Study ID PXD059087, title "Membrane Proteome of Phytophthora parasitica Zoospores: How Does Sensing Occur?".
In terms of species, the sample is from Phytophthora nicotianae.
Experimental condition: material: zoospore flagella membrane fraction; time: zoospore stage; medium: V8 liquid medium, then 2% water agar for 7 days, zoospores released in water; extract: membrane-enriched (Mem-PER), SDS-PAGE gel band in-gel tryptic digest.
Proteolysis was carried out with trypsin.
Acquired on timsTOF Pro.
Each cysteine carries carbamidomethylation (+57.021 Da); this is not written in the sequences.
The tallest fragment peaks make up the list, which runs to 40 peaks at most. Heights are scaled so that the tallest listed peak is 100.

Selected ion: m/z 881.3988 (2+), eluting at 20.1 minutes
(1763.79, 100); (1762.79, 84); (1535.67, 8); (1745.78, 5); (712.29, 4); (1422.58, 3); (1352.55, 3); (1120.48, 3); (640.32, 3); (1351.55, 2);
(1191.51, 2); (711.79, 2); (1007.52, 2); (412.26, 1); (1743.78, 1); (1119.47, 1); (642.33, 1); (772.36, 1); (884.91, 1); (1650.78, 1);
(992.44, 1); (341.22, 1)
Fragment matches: 341.22 is b3, 412.26 is b4, 640.32 is y6, 1119.47 is y10
Possible peptides:
* NLLACASCTMHGAEAR (90%)
Formula: C69H116N24O24S3
Monoisotopic mass: 1760.7756 Da
Mass error: +4.2 ppm
Cleavages seen: 4 of 15
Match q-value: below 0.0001
Measured neutral mass: 1760.783 Da
Order not fixed by the main ion series: N1-L3, C5-A6, S7-M10, H11-R16